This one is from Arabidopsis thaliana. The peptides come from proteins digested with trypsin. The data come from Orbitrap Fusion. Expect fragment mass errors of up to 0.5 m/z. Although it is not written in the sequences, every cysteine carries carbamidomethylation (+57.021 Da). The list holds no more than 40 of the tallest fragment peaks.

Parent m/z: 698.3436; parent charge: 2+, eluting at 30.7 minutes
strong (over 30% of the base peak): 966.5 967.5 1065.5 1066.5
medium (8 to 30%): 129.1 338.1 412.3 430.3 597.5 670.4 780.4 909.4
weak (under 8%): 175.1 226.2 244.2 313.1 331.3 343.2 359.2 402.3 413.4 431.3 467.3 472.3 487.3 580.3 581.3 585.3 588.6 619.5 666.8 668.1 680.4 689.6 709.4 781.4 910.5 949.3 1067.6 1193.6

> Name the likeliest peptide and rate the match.
1) SDKVGEAEIEYR (very strong)

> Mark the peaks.
338.1	y2
467.3	y3
580.3	y4
709.4	y5
780.4	y6
909.4	y7
966.5	y8
1065.5	y9
597.5	y10++
331.3	b3
430.3	b4
487.3	b5
949.3	y8-NH3
313.1	b3-H2O
412.3	b4-H2O
670.4	b7-NH3
402.3	a4
689.6	precursor-H2O++
413.4	b4-H2O 13C
431.3	b4 13C
581.3	y4 13C
781.4	y6 13C
910.5	y7 13C
967.5	y8 13C
1066.5	y9 13C

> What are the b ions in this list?
b3, b4 and b5.

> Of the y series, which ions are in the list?
y2, y3, y4, y5, y6, y7, y8, y9 and y10.